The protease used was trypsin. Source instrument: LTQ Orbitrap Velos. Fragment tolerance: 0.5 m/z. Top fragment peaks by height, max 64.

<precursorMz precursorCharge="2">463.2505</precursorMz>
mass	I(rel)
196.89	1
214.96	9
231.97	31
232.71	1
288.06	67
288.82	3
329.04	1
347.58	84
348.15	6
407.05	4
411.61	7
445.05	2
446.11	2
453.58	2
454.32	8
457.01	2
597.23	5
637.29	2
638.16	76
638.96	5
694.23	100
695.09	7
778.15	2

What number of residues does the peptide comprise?
It contains 8 residues.

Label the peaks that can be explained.
b2-NH3+ 214.96; b2+ 231.97; y2+ 288.06; b3+ 329.04; y6++ 347.58; y7++ 411.61; precursor-H2O++ 454.32; y5+ 597.23; b6+ 638.16; b6+ isotope 638.96; y6+ 694.23; y6+ isotope 695.09

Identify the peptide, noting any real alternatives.
CKPPPDIR (secure, 98%)

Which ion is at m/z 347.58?
For m/z 347.58, the assignment is y6++: the last 6 residues (PPPDIR), charge 2+.

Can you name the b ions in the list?
b2, b3 and b6.

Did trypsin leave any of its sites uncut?
None present.

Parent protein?
C4b-binding protein alpha chain (C4BPA, P04003), residues 175 to 182.